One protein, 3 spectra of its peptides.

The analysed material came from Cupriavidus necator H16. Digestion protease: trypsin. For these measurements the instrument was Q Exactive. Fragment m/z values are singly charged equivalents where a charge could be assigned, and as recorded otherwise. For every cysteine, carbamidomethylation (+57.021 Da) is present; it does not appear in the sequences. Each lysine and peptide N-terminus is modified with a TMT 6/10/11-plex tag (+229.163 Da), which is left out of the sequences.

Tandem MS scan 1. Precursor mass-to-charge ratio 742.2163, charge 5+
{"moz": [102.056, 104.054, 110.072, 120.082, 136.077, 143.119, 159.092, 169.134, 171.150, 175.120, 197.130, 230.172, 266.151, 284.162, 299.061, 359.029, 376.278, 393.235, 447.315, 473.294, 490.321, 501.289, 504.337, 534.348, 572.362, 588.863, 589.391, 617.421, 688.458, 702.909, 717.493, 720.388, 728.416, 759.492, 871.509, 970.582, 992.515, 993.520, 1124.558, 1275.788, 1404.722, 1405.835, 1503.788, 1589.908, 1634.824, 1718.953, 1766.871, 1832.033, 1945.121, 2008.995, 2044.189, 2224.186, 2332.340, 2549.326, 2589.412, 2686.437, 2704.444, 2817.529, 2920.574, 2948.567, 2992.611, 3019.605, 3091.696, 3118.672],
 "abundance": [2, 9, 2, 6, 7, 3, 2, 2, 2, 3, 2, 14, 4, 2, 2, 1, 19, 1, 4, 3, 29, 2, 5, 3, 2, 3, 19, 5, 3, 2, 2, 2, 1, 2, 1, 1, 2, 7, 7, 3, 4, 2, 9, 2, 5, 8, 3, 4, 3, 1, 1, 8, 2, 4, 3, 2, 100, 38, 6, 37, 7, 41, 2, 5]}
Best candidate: YAGQAVKVEGQELLVMREEDIMAVVNK, 99%
Marked peaks:
b20	2704.44
b23	3019.61
b21	2817.53
b22	2948.57
y2	490.32
y3	589.39
y1	376.28
intact tag	230.17
imm. M	104.05
b12	1718.95
imm. Y	136.08
a22	2920.57
b24	3118.67
b13	1832.03
b19	2589.41
y2-NH3	473.29
y4	688.46
b7^2	588.86
b8	1275.79
b14	1945.12
imm. E	102.06
b11	1589.91
b20-H2O	2686.44
b5	720.39
y3-NH3	572.36
y5	759.49
b15	2044.19
b1	393.24

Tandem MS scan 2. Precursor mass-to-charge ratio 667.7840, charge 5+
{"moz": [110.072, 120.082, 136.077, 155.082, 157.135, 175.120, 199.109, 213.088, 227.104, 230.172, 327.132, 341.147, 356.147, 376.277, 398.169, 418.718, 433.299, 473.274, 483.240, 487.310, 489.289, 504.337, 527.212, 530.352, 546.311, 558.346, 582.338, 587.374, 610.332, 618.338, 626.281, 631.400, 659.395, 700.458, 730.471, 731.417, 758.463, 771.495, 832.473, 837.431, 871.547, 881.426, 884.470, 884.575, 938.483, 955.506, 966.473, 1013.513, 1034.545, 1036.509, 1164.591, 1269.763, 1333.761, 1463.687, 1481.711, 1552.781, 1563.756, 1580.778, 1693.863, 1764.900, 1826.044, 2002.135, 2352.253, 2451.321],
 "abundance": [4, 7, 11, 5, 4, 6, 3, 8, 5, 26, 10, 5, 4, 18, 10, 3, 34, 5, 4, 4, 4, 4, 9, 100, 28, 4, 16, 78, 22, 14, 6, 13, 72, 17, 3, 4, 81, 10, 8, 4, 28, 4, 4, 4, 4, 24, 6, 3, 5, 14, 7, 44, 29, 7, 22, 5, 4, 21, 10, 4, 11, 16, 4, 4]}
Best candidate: TASGIVIPDNAAEKPDQGEVLAIGPGK, 99%
Marked peaks:
y3	530.35
b6	758.46
y4	587.37
b5	659.40
y2	433.30
b4	546.31
b7	871.55
intact tag	230.17
y1	376.28
y5	700.46
a5	631.40
b14	1826.04
y6	771.50
internal PDN	327.13
internal PDNA	398.17
internal PDQGE	527.21
internal PD	213.09
internal PDQGEV	626.28
internal GP	155.08
internal PDQ	341.15
y7	884.58
b3	489.29
internal EK	487.31
internal AEK	558.35
b20	2451.32
b19	2352.25
a6	730.47

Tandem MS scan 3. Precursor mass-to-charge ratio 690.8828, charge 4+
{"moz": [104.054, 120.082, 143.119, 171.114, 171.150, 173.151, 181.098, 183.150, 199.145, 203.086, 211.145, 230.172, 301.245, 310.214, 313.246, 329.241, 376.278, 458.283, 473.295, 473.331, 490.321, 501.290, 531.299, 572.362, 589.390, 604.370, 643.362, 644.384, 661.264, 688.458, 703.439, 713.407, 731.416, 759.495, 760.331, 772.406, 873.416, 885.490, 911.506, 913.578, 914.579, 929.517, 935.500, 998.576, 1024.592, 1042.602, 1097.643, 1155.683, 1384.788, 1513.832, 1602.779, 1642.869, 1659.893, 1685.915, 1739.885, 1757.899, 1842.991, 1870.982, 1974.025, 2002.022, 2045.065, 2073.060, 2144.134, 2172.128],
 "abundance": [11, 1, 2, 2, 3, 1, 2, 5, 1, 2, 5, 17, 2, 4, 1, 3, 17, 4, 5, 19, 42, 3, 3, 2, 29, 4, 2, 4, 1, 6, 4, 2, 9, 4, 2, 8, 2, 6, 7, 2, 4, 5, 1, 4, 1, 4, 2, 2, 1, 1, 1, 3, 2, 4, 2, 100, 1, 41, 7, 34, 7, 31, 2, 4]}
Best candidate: VEGQELLVMREEDIMAVVNK, 99%
Marked peaks:
b13	1757.90
y2	490.32
b14	1870.98
b15	2002.02
b16	2073.06
y3	589.39
y1	376.28
intact tag	230.17
imm. M	104.05
b5	772.41
a16	2045.07
a15	1974.03
b6	885.49
y4	688.46
y14-H2O^2	929.52
y2-NH3	473.30
b7	998.58
b17	2172.13
y5	759.50
b2	458.28
b12	1642.87
internal VV-CO	171.15
b1	329.24
y3-NH3	572.36
b8	1097.64
b13-H2O	1739.89
internal AV	171.11
a17	2144.13
internal AV-CO	143.12
a1	301.25
b4	643.36
internal MA	203.09
a14	1842.99
internal VV	199.15
b10	1384.79
b11	1513.83

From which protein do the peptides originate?
Co-chaperonin GroES (groES, Q0KDR8).

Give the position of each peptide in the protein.
TASGIVIPDNAAEKPDQGEVLAIGPGK (21-47), YAGQAVKVEGQELLVMREEDIMAVVNK (70-96), VEGQELLVMREEDIMAVVNK (77-96).

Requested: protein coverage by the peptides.
56% of the sequence (54 out of 96 residues).